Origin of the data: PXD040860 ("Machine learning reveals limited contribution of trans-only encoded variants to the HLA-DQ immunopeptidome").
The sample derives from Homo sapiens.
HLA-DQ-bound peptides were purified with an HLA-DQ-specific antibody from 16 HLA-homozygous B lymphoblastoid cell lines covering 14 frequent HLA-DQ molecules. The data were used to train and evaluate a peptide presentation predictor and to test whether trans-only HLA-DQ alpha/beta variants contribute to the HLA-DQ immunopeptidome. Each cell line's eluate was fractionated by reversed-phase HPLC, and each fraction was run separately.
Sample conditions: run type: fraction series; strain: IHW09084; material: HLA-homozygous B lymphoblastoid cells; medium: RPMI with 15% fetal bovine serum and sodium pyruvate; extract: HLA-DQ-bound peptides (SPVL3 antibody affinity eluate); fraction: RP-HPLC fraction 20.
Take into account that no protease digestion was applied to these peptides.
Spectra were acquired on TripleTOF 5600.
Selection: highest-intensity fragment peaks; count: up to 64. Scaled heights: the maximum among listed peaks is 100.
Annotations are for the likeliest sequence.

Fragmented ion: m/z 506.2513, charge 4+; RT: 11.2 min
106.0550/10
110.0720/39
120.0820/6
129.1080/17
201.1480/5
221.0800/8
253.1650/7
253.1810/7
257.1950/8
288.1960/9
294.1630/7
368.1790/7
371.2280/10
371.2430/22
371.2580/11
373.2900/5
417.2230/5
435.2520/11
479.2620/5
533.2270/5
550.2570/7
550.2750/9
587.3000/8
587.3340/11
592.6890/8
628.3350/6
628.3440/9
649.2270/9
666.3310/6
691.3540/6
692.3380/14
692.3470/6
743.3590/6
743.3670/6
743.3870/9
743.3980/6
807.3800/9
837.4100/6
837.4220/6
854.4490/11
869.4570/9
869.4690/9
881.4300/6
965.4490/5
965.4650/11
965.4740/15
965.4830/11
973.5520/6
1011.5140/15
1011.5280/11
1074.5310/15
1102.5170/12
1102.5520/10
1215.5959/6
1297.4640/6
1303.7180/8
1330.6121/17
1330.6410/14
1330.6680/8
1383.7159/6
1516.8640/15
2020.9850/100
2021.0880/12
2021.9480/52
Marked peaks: {"550.2570": "y4", "692.3380": "y6 +AA", "807.3800": "y7 +D", "294.1630": "b2 +HR", "837.4100": "b6", "965.4740": "b7 +Q", "1102.5170": "b8 +H", "368.1790": "b8+++", "1215.5959": "b9 +L", "1330.6410": "b10 +D", "417.2230": "y3-H2O", "628.3350": "y6-CH4SO", "743.3670": "y7-CH4SO", "691.3540": "b5-H2O", "1074.5310": "a8", "110.0720": "imm H"}
ID: HRQWTQQHLDAADLRM(+15.99)
Confidence in the match: 90%
Alternative assignments: nothing close
Modified residues: oxidation on M16
Chemical formula: C85H132N30O26S
Calculated monoisotopic mass: 2020.9650 Da
Precursor mass error: +5.5 ppm
Backbone bonds with an ion: 7 of 15
Observed mass: 2020.976 Da
Order not shown by the fragments: H1-R2, Q3-Q6, D13-M16